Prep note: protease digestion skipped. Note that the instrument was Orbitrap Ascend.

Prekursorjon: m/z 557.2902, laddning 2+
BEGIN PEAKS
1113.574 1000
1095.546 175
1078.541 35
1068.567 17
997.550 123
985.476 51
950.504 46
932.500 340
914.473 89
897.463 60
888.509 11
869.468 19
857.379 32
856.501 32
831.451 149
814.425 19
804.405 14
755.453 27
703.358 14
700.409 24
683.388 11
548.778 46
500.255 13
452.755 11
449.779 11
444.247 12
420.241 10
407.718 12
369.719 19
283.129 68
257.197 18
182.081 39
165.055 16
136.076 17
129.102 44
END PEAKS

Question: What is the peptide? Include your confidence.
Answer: KKKNSNMTY
Estimated probability: 99%

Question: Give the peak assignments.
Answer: y1 = 182.081 | y2 = 283.129 | y7 = 857.379 | y8 = 985.476 | b2 = 257.197 | b6 = 700.409 | b7 = 831.451 | b8 = 932.500 | b6-NH3 = 683.388 | b7-NH3 = 814.425 | b7-NH3++ = 407.718 | precursor-NH3++ = 548.778 | precursor = 1113.574 | imm. Y = 136.076

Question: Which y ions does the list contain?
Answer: y1, y2, y7 and y8.

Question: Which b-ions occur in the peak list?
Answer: b2, b6, b7 and b8.

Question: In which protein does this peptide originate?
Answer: ETS-related transcription factor Elf-3 (ELF3, P78545), residues 318 to 326.

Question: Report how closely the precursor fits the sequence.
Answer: The deviation from the calculated m/z of 557.2897 is +0.9 ppm.